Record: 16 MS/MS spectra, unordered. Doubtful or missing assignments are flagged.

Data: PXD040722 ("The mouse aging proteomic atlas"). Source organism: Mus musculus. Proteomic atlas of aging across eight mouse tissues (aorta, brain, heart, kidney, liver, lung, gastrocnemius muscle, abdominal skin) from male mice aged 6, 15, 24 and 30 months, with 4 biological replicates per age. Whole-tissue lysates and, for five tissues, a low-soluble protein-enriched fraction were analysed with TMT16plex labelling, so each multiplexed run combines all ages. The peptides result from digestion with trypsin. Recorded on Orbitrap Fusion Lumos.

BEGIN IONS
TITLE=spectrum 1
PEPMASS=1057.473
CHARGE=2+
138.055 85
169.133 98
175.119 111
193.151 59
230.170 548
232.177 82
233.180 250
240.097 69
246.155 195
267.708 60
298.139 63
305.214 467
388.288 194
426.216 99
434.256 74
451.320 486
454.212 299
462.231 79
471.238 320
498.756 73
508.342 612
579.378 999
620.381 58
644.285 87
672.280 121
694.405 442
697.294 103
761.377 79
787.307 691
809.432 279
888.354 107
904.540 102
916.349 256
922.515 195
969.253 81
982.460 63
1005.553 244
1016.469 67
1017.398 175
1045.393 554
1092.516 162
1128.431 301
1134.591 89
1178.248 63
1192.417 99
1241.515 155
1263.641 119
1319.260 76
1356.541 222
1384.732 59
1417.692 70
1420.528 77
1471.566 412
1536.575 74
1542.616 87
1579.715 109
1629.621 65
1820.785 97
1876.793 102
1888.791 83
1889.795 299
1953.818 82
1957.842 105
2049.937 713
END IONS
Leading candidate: [+304.2071]-C[+45.9877]W[+31.9898]DEEM[+15.9949]LDDAGK[+304.2071] [0.40]
Ions assigned:
- 579.378: y3
- 787.307: b3
- 508.342: y2
- 1045.393: b5
- 451.320: y1
- 305.214: whole tag
- 694.405: y4
- 1471.566: b9-CH4SO
- 1128.431: b6-CH4SO
- 454.212: b1
- 809.432: y5
- 916.349: b4
- 1005.553: y7-CH4SO
- 1356.541: b8-CH4SO
- 922.515: y6
- 1017.398: a5
- 1241.515: b7-CH4SO
- 672.280: b2
- 1263.641: y9-CH4SO
- 888.354: a4
- 1192.417: b6
- 426.216: a1
- 1134.591: y8-CH4SO
- 644.285: a2
- 1420.528: b8

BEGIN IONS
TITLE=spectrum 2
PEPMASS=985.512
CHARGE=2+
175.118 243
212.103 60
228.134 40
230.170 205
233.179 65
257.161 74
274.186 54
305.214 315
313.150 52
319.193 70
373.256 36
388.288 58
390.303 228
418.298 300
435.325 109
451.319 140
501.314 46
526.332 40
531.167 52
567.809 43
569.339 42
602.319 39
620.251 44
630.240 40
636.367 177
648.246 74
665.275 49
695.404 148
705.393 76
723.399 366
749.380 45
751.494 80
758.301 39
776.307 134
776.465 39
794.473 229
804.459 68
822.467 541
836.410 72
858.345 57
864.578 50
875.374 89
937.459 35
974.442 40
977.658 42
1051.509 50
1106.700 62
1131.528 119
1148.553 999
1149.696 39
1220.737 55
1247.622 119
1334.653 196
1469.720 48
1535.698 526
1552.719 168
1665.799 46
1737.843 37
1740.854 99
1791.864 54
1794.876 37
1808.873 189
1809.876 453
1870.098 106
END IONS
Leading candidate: [+304.2071]-IW[+31.9898]SVPNTSC[+45.9877]VQVVR [0.40]
Ions assigned:
- 1148.553: y10
- 822.467: b4
- 1535.698: y13-NH3
- 723.399: b3
- 305.214: whole tag
- 418.298: b1
- 175.118: y1
- 794.473: a4
- 390.303: a1
- 1334.653: y12
- 636.367: b2
- 1552.719: y13
- 695.404: a3
- 1131.528: y10-NH3
- 1247.622: y11
- 705.393: b3-H2O
- 648.246: int. PNTSC[+45.9877]V
- 257.161: y2-NH3
- 836.410: y7
- 804.459: b4-H2O
- 212.103: int. PN
- 274.186: y2
- 313.150: int. PNT
- 1051.509: y9
- 1469.720: b10
- 501.314: y4
- 749.380: y6
- 228.134: int. VQ
- 373.256: y3
- 937.459: y8

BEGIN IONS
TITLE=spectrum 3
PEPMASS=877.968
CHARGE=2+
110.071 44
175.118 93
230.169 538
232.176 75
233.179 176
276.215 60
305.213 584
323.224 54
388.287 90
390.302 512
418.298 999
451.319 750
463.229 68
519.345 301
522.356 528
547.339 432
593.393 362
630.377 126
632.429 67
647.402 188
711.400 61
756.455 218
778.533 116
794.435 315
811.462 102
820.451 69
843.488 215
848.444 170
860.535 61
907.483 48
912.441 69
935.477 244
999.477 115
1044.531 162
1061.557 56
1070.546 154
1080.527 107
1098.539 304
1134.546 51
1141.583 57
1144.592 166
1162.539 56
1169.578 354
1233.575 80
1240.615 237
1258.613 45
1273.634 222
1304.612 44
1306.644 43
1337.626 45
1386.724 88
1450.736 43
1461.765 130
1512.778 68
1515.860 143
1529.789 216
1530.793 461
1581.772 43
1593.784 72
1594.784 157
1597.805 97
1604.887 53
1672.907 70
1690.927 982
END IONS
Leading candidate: [TMTpro]-IEM[Oxidation]W[Dioxidation]SYAAK[TMTpro] [0.90]
Modified residues: a TMTpro tag on the N-terminus, oxidation on M3, dioxidation on W4 and a TMTpro tag on K9; Protein: Golgi apparatus protein 1 (Glg1, Q61543)
Ions assigned:
- 418.298: b1
- 451.319: y1
- 305.213: whole tag
- 522.356: y2
- 390.302: a1
- 547.339: b2
- 593.393: y3
- 1169.578: b7-CH4SO
- 1098.539: b6-CH4SO
- 519.345: a2
- 935.477: b5-CH4SO
- 1240.615: b8-CH4SO
- 1273.634: y8-CH4SO
- 756.455: y4
- 843.488: y5
- 848.444: b4-CH4SO
- 1144.592: y7-CH4SO
- 1044.531: y6-NH3
- 630.377: b3-CH4SO
- 999.477: b5
- 1233.575: b7
- 912.441: b4
- 1162.539: b6
- 1061.557: y6
- 1134.546: a6
- 1337.626: y8
- 1304.612: b8

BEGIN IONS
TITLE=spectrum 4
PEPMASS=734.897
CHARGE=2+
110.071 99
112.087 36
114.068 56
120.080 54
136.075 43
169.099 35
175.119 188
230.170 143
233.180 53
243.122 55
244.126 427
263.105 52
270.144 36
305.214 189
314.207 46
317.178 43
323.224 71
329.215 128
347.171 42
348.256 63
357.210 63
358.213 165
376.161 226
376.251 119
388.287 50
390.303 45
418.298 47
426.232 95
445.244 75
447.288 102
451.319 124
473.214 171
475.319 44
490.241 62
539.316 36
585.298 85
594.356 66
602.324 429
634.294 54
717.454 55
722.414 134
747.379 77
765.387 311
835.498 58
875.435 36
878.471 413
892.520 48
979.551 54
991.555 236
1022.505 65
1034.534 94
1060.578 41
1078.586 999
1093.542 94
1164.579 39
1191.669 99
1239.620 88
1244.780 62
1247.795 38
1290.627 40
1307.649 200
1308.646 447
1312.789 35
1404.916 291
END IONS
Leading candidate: [TMTpro]-AAFQLGSPW[Dioxidation]R [0.90]
Modified residues: a TMTpro tag on the N-terminus and dioxidation on W9; Protein: Aldehyde dehydrogenase, mitochondrial (Aldh2, P47738)
Ions assigned:
- 376.161: y2-NH3
- 305.214: whole tag
- 175.119: y1
- 473.214: y3-NH3
- 722.414: b4
- 376.251: b1
- 447.288: b2
- 1093.542: y9
- 747.379: y6
- 594.356: b3
- 1022.505: y8
- 348.256: a1
- 490.241: y3
- 835.498: b5
- 120.080: imm(F)
- 979.551: b7
- 634.294: y5
- 892.520: b6
- 347.171: int. AFQ
- 875.435: y7
- 112.087: imm(R-NH3)

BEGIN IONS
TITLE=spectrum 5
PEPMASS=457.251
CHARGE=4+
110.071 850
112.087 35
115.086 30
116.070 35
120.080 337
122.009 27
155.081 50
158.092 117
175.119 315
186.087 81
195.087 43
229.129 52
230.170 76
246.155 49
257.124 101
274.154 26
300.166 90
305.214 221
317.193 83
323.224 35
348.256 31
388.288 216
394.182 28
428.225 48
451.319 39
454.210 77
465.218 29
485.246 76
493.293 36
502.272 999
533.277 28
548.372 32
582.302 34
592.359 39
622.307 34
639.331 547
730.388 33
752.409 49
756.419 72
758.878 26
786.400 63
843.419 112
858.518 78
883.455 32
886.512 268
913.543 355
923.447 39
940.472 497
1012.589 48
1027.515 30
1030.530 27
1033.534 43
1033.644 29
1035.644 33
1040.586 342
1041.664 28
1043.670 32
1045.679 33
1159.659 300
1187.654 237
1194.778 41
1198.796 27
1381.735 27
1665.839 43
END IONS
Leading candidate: [+304.2071]-C[+45.9877]K[+304.2071]PGFHGQAAR [0.90]
Protein: Laminin subunit beta-2 (Lamb2, Q61292)
Ions assigned:
- 502.272: y5
- 110.071: imm(H)
- 639.331: y6
- 940.472: y9
- 1040.586: b4
- 120.080: imm(F)
- 175.119: y1
- 1159.659: a5
- 886.512: b2
- 1187.654: b5
- 305.214: whole tag
- 158.092: y1-NH3
- 843.419: y8
- 257.124: int. GQA
- 300.166: y3-NH3
- 317.193: y3
- 186.087: int. GQ
- 858.518: a2
- 454.210: b1
- 485.246: y5-NH3
- 786.400: y7
- 229.129: y2-NH3
- 155.081: int. PG
- 246.155: y2
- 428.225: y4-NH3
- 1012.589: a4
- 195.087: int. HG
- 923.447: y9-NH3
- 112.087: imm(R-NH3)
- 622.307: y6-NH3
- 394.182: int. HGQA
- 1381.735: b7

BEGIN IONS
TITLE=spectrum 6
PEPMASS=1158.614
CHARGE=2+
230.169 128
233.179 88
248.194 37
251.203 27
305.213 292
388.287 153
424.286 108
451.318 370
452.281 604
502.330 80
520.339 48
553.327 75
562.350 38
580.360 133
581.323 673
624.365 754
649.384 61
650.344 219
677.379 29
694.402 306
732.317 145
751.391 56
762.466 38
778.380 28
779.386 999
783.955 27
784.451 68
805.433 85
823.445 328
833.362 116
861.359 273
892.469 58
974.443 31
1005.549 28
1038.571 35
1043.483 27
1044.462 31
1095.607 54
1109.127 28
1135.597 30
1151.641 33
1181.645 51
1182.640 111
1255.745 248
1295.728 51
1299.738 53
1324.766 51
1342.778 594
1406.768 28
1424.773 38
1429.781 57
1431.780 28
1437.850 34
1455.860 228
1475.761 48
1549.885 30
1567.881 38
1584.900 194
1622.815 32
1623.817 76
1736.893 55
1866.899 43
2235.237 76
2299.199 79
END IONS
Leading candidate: [+304.2071]-FEC[+47.9847]EISK[+304.2071]ENEK[+304.2071] [0.40]
Ions assigned:
- 581.323: b2
- 452.281: b1
- 1342.778: y6
- 451.318: y1
- 823.445: y4
- 694.402: y3
- 305.213: whole tag
- 861.359: b4
- 1255.745: y5
- 1455.860: y7
- 1584.900: y8
- 732.317: b3
- 580.360: y2
- 833.362: a4
- 424.286: a1
- 805.433: y4-H2O
- 502.330: int. SK[+304.2071]-H2O
- 553.327: a2
- 649.384: int. SK[+304.2071]E
- 1324.766: y6-H2O
- 520.339: int. SK[+304.2071]
- 1475.761: b7-H2O
- 762.466: int. EISK[+304.2071]
- 562.350: y2-H2O
- 1567.881: y8-NH3
- 1437.850: y7-H2O
- 1622.815: b8
- 974.443: b5
- 677.379: y3-NH3
- 783.955: y8-H2O²⁺

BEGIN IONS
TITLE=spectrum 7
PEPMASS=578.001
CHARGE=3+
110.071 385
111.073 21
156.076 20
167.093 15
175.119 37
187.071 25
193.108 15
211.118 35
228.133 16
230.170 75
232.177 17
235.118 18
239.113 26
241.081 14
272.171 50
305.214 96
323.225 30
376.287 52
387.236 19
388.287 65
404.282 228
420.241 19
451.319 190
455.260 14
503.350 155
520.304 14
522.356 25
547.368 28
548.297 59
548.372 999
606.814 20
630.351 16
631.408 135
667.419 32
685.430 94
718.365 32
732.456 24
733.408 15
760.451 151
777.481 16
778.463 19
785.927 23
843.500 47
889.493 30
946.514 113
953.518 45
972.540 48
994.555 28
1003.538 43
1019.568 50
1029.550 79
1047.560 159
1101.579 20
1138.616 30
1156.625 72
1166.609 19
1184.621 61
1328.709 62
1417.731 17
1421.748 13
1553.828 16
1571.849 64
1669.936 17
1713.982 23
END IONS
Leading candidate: [TMTpro]-VVQEQ[Deamidated]GTHPK[TMTpro] [0.99]
Modified residues: a TMTpro tag on the N-terminus, deamidation on Q5 and a TMTpro tag on K10; Protein: Myosin-9 (Myh9, Q8VDD5)
Ions assigned:
- 548.372: y2
- 110.071: imm(H)
- 404.282: b1
- 451.319: y1
- 1047.560: b7
- 503.350: b2
- 760.451: b4
- 631.408: b3
- 946.514: b6
- 305.214: whole tag
- 685.430: y3
- 1029.550: b7-H2O
- 1156.625: a8
- 1328.709: y9
- 1184.621: b8
- 376.287: a1
- 1019.568: a7
- 972.540: y6
- 843.500: y5
- 211.118: int. TH-CO
- 667.419: y3-H2O
- 889.493: b5
- 239.113: int. TH
- 187.071: int. Q[Deamidated]G
- 732.456: a4
- 111.073: imm(H)+i
- 1101.579: y7
- 606.814: y8-NH3²⁺
- 1166.609: b8-H2O
- 235.118: int. HP
- 228.133: int. VQ

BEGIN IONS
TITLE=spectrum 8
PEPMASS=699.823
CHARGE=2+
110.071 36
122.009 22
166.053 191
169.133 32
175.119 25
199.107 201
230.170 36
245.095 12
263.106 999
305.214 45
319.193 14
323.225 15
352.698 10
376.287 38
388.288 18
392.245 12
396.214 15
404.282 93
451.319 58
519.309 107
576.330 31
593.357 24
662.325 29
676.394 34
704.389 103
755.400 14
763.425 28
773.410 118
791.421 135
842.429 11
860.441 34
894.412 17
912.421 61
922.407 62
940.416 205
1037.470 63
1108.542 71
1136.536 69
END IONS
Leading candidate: [+304.2071]-VDGQSC[+45.9877]PVPM[+15.9949] [0.85]
Protein: Antithrombin-III (Serpinc1, P32261)
Ions assigned:
- 263.106: y2
- 940.416: b6
- 199.107: y2-CH4SO
- 166.053: y1
- 791.421: b5
- 773.410: b5-H2O
- 519.309: b2
- 704.389: b4
- 404.282: b1
- 1108.542: a8
- 1136.536: b8
- 1037.470: b7
- 922.407: b6-H2O
- 912.421: a6
- 305.214: whole tag
- 376.287: a1
- 676.394: a4
- 576.330: b3
- 763.425: a5
- 245.095: y2-H2O

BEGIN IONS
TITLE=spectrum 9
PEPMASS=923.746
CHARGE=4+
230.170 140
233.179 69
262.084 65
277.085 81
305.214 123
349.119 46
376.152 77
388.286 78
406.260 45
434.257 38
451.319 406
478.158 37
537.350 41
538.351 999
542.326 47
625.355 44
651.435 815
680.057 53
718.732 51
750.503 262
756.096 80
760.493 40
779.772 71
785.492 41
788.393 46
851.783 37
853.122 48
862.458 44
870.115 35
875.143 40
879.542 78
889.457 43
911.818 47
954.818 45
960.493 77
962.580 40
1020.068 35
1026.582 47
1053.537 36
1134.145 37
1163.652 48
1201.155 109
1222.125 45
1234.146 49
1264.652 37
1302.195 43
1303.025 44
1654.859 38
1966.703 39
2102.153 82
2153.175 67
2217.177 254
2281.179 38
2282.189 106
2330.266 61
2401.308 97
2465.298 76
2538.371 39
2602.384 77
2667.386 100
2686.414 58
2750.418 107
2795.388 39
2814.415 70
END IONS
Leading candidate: [TMTpro]-EK[TMTpro]SEM[Dioxidation]K[TMTpro]MEIDDLASNM[Oxidation]EVISK[TMTpro] [0.20] / [TMTpro]-EK[TMTpro]SEMK[TMTpro]M[Dioxidation]EIDDLASNM[Oxidation]EVISK[TMTpro] [0.15]
The fragments leave the site open.
Ions assigned under the best match:
- 538.351: y2
- 651.435: y3
- 451.319: y1
- 750.503: y4
- 305.214: whole tag
- 277.085: int. M[Oxidation]E
- 879.542: y5
- 376.152: int. M[Oxidation]EV
- 2465.298: b13
- 262.084: int. NM[Oxidation]
- 1163.652: y8-CH4SO
- 1026.582: y6
- 349.119: int. SNM[Oxidation]
- 406.260: a1
- 889.457: b15³⁺
- 962.580: y6-CH4SO
- 2795.388: b16-H2O
- 434.257: b1
- 2281.179: b11
- 478.158: int. SNM[Oxidation]E

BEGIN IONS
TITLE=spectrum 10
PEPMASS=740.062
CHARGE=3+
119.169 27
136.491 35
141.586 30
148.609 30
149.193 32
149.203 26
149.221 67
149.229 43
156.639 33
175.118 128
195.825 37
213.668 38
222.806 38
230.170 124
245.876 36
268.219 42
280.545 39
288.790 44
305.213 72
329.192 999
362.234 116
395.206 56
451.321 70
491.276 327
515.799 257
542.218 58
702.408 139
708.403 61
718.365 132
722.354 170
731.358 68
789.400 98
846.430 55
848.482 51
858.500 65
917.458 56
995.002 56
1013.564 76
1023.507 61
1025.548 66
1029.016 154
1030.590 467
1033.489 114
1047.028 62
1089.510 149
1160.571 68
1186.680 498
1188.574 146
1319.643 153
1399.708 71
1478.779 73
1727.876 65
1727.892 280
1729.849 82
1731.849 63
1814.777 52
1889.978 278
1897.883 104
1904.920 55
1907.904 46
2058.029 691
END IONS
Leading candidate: [TMTpro]-GEP[Oxidation]GGAGADGVPGK[TMTpro]DGPR [0.70]
Ions assigned:
- 329.192: y3
- 1186.680: y9
- 1030.590: y7
- 491.276: b2
- 1727.892: y16
- 1889.978: b15
- 515.799: y7²⁺
- 1089.510: b10
- 1188.574: b11
- 702.408: int. PGK[TMTpro]D
- 718.365: b5
- 175.118: y1
- 362.234: b1
- 789.400: b6
- 1013.564: y7-NH3
- 305.213: whole tag
- 858.500: y5-H2O
- 917.458: b8
- 846.430: b7

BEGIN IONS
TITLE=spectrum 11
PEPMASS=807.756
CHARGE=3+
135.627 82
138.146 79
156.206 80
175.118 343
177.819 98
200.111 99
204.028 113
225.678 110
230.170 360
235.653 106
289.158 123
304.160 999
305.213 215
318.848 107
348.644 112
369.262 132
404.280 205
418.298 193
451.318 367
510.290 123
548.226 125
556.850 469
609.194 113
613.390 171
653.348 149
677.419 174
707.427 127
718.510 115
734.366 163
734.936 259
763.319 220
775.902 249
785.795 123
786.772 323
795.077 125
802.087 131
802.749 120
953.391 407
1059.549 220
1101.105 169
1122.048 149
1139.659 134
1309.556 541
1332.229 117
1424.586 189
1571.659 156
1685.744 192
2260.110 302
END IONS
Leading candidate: [TMTpro]-K[TMTpro]IFDLQDW[Trp->Kynurenin]SQEDER [0.90]
Modified residues: a TMTpro tag on the N-terminus, a TMTpro tag on K1 and oxidation to kynurenine on W8; Protein: Succinate--CoA ligase [ADP-forming] subunit beta, mitochondrial (Sucla2, Q9Z2I9)
Ions assigned:
- 304.160: y2
- 1309.556: y10
- 556.850: b4²⁺
- 953.391: y7
- 175.118: y1
- 734.936: b7²⁺
- 763.319: y6
- 1059.549: b12²⁺
- 305.213: whole tag
- 1424.586: y11
- 677.419: b6²⁺
- 613.390: b5²⁺
- 1571.659: y12
- 369.262: b1²⁺
- 548.226: y4

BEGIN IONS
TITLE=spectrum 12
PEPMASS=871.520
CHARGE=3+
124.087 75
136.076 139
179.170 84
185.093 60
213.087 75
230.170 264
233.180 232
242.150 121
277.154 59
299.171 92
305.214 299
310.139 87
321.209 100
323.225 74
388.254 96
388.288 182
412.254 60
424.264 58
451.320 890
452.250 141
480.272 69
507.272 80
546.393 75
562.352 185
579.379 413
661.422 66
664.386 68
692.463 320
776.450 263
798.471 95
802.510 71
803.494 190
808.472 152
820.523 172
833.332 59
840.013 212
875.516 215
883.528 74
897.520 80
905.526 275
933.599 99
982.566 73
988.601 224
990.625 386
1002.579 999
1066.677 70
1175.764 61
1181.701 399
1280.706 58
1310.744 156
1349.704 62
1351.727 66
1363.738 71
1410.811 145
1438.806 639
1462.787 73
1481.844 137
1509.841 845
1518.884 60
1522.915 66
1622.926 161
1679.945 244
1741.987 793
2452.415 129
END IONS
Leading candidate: [TMTpro]-SK[TMTpro]IEDEQAIGIQLQK[TMTpro] [0.99]
Modified residues: a TMTpro tag on the N-terminus, a TMTpro tag on K2 and a TMTpro tag on K15; Protein: Myosin-2 (Myh2, G3UW82)
Ions assigned:
- 451.320: y1
- 1509.841: b8
- 1438.806: b7
- 579.379: y2
- 1181.701: b5
- 990.625: y6
- 692.463: y3
- 305.214: whole tag
- 1679.945: b10
- 803.494: y4-NH3
- 562.352: y2-NH3
- 820.523: y4
- 1622.926: b9
- 1310.744: b6
- 1410.811: a7
- 1481.844: a8
- 242.150: int. IQ
- 933.599: y5
- 299.171: int. GIQ
- 546.393: int. K[TMTpro]I
- 802.510: y4-H2O
- 1066.677: b4
- 412.254: int. IGIQ

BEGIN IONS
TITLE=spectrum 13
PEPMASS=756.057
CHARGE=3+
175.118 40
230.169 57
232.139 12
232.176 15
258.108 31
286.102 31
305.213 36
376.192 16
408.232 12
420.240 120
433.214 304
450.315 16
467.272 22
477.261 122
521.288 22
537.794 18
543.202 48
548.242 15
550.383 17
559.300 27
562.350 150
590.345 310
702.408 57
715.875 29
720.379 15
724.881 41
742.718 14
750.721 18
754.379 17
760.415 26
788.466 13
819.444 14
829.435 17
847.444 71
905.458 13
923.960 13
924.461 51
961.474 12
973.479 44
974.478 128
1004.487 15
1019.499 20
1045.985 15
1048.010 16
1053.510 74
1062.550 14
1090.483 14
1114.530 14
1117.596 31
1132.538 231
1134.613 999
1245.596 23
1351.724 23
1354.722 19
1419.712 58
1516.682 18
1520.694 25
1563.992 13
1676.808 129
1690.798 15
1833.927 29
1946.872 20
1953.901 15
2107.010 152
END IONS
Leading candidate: [TMTpro]-DGIP[Oxidation]GSP[Oxidation]GDPGK[TMTpro]DGGSGR [0.75]
Ions assigned:
- 1134.613: y9
- 590.345: b3
- 433.214: y5
- 1132.538: b9
- 562.350: a3
- 1676.808: y15
- 477.261: b2
- 420.240: b1
- 847.444: b6
- 1419.712: y12
- 702.408: int. DPGK[TMTpro]
- 543.202: int. P[Oxidation]GSP[Oxidation]GD
- 175.118: y1
- 305.213: whole tag
- 286.102: int. P[Oxidation]GD
- 1117.596: y9-NH3
- 258.108: int. P[Oxidation]GS
- 1833.927: b13
- 559.300: y9-NH3²⁺
- 760.415: b5
- 829.435: b6-H2O
- 376.192: y4
- 548.242: y6
- 1114.530: b9-H2O
- 923.960: y17²⁺
- 232.139: y2

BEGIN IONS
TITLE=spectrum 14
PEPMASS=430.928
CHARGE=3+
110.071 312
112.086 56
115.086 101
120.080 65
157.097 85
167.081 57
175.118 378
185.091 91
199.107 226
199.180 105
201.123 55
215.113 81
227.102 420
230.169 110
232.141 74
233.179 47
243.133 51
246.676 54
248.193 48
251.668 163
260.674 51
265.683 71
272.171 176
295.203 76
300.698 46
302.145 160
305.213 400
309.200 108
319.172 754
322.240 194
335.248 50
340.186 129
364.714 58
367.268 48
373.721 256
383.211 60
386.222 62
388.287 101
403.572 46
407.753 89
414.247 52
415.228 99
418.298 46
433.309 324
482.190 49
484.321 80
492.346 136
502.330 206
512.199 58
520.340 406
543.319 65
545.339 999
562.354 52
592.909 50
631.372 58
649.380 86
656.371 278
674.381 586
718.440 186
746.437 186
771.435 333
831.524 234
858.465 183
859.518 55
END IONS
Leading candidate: [TMTpro]-KSPEIISGR [0.55] / K[TMTpro]SPEIISGR [0.45]
The fragments leave the site open.
Protein: Mitochondrial pyruvate carrier 1 (Mpc1, P63030)
Ions assigned under the best match:
- 545.339: y5
- 319.172: y3
- 674.381: y6
- 227.102: int. PE
- 520.340: b2
- 305.213: whole tag
- 175.118: y1
- 771.435: y7
- 433.309: b1
- 656.371: y6-H2O
- 373.721: b4²⁺
- 831.524: a5
- 199.107: int. PE-CO
- 502.330: b2-H2O
- 718.440: a4
- 746.437: b4
- 858.465: y8
- 251.668: b2-H2O²⁺
- 302.145: y3-NH3
- 492.346: a2
- 340.186: int. PEI
- 309.200: b3²⁺
- 415.228: y4-NH3
- 185.091: int. SP
- 157.097: int. SP-CO
- 215.113: y2-NH3
- 232.141: y2
- 386.222: y7²⁺
- 364.714: b4-H2O²⁺
- 167.081: int. SP-H2O
- 112.086: imm(R-NH3)
- 201.123: int. IS
- 859.518: b5
- 414.247: y4-H2O
- 243.133: int. EI
- 260.674: b2²⁺

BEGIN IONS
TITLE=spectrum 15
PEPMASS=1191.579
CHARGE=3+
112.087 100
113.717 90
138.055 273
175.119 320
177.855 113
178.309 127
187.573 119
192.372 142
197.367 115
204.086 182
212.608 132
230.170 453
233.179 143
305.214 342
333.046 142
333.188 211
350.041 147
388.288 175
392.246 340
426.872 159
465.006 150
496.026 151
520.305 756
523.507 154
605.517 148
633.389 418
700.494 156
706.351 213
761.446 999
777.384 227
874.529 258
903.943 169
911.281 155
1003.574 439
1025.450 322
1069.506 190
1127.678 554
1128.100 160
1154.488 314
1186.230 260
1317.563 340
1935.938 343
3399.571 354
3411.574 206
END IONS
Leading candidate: [+304.2071]-SGALQIESSEESDQGK[+304.2071]YEC[+45.9877]VATNSAGTR selected as M+1 [0.90]
Protein: Receptor-type tyrosine-protein phosphatase F (Ptprf, A2A8L5)
Ions assigned:
- 761.446: b5
- 520.305: b3
- 1003.574: b7
- 633.389: b4
- 305.214: whole tag
- 392.246: b1
- 1317.563: y12
- 1025.450: y10
- 175.119: y1
- 1154.488: y11
- 874.529: b6
- 777.384: y8
- 706.351: y7
- 333.188: y3
- 903.943: y14²⁺
- 112.087: imm(R-NH3)

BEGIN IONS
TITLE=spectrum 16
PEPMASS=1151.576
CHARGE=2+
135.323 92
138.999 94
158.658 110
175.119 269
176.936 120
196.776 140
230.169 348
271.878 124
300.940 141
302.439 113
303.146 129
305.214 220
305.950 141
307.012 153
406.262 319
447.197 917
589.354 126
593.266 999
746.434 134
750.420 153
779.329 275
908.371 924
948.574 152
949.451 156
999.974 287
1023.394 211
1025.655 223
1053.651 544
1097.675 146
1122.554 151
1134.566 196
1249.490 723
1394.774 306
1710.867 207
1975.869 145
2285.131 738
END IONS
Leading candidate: [TMTpro]-TQSK[TMTpro]PEDEADEW[Dioxidation]AR [0.85]
Modified residues: a TMTpro tag on the N-terminus, a TMTpro tag on K4 and dioxidation on W12; Protein: LIM domain-binding protein 3 (Ldb3, Q9JKS4)
Ions assigned:
- 593.266: y4
- 908.371: y7
- 447.197: y3-NH3
- 1249.490: y10
- 1053.651: b4
- 406.262: b1
- 1394.774: b7
- 779.329: y6
- 175.119: y1
- 1025.655: a4
- 305.214: whole tag
- 1023.394: y8
- 746.434: int. SK[TMTpro]PE